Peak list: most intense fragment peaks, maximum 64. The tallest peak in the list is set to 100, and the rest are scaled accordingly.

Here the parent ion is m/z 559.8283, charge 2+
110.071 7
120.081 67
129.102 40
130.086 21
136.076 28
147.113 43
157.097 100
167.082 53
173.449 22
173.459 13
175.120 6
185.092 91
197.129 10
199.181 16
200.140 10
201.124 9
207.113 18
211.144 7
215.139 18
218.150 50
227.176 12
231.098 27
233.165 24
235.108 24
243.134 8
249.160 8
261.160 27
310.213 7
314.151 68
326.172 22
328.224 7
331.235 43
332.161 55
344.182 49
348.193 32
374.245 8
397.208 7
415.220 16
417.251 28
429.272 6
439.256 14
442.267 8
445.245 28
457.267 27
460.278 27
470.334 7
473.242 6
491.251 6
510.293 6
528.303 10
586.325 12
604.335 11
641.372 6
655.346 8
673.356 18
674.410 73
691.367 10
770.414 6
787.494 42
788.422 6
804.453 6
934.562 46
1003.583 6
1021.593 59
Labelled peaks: {"147.113": "y1", "218.150": "y2", "331.235": "y3", "460.278": "y4", "674.410": "y6", "787.494": "y7", "934.562": "y8", "1021.593": "y9", "185.092": "b2", "332.161": "b3", "445.245": "b4", "788.422": "b7", "129.102": "y1-H2O", "130.086": "y1-NH3", "200.140": "y2-H2O", "201.124": "y2-NH3", "442.267": "y4-H2O", "1003.583": "y9-H2O", "167.082": "b2-H2O", "314.151": "b3-H2O", "641.372": "b6-H2O", "770.414": "b7-H2O", "157.097": "a2", "417.251": "a4", "197.129": "IT-H2O internal", "199.181": "LI-CO internal", "207.113": "SF-CO internal", "215.139": "IT internal", "227.176": "LI internal", "231.098": "TE internal", "233.165": "FL-CO internal", "235.108": "SF internal", "243.134": "EL internal", "261.160": "FL internal", "310.213": "LIT-H2O internal", "326.172": "ITE-H2O internal", "328.224": "LIT internal", "344.182": "ITE internal", "348.193": "SFL internal", "374.245": "FLI internal", "415.220": "TELA internal", "457.267": "LITE internal", "120.081": "immonium F"}
Putative peptide: PSFLITELAK
Confidence: almost certain
Mods: none
Molecular formula: C53H87N11O15
Share of listed intensity explained: 86%
Bond coverage: 8 of 9
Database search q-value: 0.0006
Protein: UDP-N-acetylglucosamine 4,6-dehydratase (pseB, D5RFG3)
Protein positions: 236-245
Neutral mass: 1117.642 Da
Specificity: one end was not made by the enzyme

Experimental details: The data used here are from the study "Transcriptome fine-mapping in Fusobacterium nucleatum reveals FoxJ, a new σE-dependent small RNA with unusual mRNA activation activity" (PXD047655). Species: Fusobacterium nucleatum subsp. nucleatum ATCC 23726. Sample details: strain: ATCC 23726; material: cells; genome: NZ_CP028109.1. Proteolysis: trypsin. Fragmentation by HCD; spectra measured on Orbitrap Fusion.